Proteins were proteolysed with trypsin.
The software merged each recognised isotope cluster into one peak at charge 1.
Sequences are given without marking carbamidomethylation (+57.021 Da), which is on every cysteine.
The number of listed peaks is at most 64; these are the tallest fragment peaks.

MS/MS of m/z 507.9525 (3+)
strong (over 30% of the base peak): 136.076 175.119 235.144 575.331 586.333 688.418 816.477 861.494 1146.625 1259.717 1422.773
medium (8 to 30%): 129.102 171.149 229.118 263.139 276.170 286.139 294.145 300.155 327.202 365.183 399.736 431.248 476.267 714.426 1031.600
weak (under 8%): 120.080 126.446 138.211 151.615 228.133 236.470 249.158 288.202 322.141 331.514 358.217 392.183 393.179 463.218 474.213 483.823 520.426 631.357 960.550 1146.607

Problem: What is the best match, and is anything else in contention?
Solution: VYLDAVFKPNLSR (0.99)

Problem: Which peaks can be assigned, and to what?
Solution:
| m/z | ion |
|---|---|
| 586.33 | y5 |
| 861.49 | y7 |
| 136.08 | immonium Y |
| 235.14 | a2 |
| 1259.72 | y11 |
| 1146.63 | y10 |
| 1422.77 | y12 |
| 175.12 | y1 |
| 714.43 | y6 |
| 263.14 | b2 |
| 1031.60 | y9 |
| 300.16 | internal LDA |
| 286.14 | internal DAV |
| 229.12 | internal LD |
| 431.25 | y7^2+ |
| 276.17 | internal FK |
| 463.22 | internal YLDA |
| 228.13 | internal NL |
| 392.18 | internal YLD |
| 120.08 | immonium F |

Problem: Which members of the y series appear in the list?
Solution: y1, y5, y6, y7, y9, y10, y11 and y12.